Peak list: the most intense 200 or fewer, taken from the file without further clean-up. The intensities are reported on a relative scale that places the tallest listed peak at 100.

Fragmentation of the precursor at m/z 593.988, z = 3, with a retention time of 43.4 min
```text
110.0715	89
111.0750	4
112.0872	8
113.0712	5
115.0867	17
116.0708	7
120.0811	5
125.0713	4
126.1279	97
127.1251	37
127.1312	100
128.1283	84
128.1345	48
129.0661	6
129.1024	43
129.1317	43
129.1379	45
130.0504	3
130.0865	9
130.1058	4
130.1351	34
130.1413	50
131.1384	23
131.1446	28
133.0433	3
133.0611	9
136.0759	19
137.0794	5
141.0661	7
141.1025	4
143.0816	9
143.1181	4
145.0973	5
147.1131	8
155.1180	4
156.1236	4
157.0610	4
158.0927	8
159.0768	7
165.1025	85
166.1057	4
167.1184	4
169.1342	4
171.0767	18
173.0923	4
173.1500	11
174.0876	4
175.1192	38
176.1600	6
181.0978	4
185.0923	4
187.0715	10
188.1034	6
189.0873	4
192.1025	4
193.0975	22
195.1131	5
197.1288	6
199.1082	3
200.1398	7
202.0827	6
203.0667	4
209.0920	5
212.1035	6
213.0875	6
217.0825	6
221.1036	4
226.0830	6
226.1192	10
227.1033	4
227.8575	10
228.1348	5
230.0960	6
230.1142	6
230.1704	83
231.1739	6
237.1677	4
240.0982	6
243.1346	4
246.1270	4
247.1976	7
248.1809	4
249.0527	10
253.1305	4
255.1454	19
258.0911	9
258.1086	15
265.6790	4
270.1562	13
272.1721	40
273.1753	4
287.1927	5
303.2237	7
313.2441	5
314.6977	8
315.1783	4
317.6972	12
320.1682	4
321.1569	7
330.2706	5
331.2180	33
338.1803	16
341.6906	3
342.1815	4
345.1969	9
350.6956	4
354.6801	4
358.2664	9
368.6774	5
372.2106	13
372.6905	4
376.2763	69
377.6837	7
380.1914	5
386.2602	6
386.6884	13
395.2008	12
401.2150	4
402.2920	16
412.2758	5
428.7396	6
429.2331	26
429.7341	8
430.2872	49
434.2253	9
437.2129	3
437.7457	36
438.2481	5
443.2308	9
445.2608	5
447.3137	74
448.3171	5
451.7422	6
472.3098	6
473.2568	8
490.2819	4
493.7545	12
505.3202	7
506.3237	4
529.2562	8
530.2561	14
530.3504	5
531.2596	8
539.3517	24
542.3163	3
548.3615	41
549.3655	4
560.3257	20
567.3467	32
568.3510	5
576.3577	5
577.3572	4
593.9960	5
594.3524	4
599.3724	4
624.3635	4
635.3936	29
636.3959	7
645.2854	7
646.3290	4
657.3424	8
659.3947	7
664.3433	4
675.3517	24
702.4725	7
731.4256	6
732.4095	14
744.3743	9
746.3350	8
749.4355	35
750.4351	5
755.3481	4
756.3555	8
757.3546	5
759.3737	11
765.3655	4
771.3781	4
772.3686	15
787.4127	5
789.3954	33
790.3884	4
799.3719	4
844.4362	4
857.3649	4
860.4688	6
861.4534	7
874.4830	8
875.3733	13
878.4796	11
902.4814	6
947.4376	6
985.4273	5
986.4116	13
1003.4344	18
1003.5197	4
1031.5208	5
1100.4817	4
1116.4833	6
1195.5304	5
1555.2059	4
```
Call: [TMT6plex]-KSDDNLENSTAK[TMT6plex] (confidence 0.80); K[TMT6plex]SDDNLENSTAK[TMT6plex] (confidence 0.20)
The doubt is over which residue is modified.
Neutral mass: 1778.942 Da
Fragment matches, assuming the first: {"126.13": "reporter ion", "127.13": "reporter ion", "127.13": "reporter ion", "128.13": "reporter ion", "128.13": "reporter ion", "129.13": "reporter ion", "129.14": "reporter ion", "130.14": "reporter ion", "130.14": "reporter ion", "131.14": "reporter ion", "131.14": "reporter ion", "230.17": "intact tag", "231.17": "intact tag 13C", "265.68": "y3-H2O++", "330.27": "a1", "338.18": "b4++", "358.27": "b1", "376.28": "y1", "386.69": "b5-NH3++", "395.20": "b5++", "430.29": "y2-NH3", "443.23": "b6-NH3++", "447.31": "y2", "448.32": "y2 13C", "451.74": "b6++", "530.35": "y3-H2O", "542.32": "b3-H2O", "548.36": "y3", "549.37": "y3 13C", "560.33": "b3", "635.39": "y4", "636.40": "y4 13C", "657.34": "b4-H2O", "675.35": "b4", "731.43": "y5-H2O", "732.41": "y5-NH3", "749.44": "y5", "750.44": "y5 13C", "771.38": "b5-H2O", "772.37": "b5-NH3", "789.40": "b5", "860.47": "y6-H2O", "861.45": "y6-NH3", "874.48": "a6", "878.48": "y6", "902.48": "b6", "1031.52": "b7"}

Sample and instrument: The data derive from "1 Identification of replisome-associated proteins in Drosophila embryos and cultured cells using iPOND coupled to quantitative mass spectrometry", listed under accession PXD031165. Species of origin: Drosophila melanogaster. Conditions of this sample: extract: iPOND streptavidin pull-down of EdU-labelled nascent chromatin; multiplexed conditions: EdU pulse and thymidine chase replicates. Protease used: trypsin. Precursors were fragmented using HCD.